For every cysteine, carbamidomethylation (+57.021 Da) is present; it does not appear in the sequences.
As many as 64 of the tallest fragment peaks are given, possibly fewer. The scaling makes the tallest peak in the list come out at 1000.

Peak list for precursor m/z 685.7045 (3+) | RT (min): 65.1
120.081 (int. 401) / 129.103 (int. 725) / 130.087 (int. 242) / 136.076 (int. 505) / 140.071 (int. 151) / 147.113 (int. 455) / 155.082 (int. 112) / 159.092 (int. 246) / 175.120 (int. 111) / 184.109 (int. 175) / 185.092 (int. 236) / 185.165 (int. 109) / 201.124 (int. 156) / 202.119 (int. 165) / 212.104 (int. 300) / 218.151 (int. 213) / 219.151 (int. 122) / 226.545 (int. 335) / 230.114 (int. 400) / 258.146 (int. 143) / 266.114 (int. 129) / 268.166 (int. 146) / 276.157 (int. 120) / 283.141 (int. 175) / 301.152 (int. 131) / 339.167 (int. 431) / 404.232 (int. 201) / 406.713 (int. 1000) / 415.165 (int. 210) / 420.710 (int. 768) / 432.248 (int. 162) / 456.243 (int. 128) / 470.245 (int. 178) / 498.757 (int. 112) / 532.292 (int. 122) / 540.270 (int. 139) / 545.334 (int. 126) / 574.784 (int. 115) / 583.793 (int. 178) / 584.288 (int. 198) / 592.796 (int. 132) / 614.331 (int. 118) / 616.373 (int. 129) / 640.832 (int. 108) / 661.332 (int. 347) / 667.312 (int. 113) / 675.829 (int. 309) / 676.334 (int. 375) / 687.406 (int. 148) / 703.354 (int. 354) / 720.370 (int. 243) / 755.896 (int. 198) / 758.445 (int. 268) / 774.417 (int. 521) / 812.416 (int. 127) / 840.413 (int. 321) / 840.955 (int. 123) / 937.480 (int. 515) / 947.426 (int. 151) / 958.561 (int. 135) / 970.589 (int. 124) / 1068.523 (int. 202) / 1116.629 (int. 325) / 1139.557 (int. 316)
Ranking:
  VDRFGAGHVGTSIAAALGVEK [high]
Mods: none
Formula: C90H147N27O28
Mass error: +0.4 ppm
Matched intensity: 42%
Backbone bonds with an ion: 14 of 20
Organism: Fervidobacterium pennivorans
Neutral mass: 2054.092 Da
Ion assignments: 147.113 = y1; 276.157 = y2; 432.248 = y4; 545.334 = y5; 616.373 = y6; 687.406 = y7; 758.445 = y8; 958.561 = y10; 1116.629 = y12; 703.354 = b7; 840.413 = b8; 420.710 = b8^2; 470.245 = b9^2; 498.757 = b10^2; 592.796 = b12^2; 720.370 = b15^2; 755.896 = b16^2; 840.955 = b18^2; 129.103 = y1-18; 130.087 = y1-17; 258.146 = y2-18; 540.270 = b11-18^2; 583.793 = b12-18^2; 584.288 = b12-17^2; 640.832 = b13-17^2; 812.416 = a8; 120.081 = imm. F

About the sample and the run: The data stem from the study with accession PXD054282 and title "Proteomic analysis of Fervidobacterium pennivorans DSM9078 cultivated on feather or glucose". This one is from Fervidobacterium pennivorans DSM 9078. Experimental condition: strain: DSM 9078; genome: CP003260. Proteins were digested with trypsin. Spectrometer: Orbitrap Exploris 480.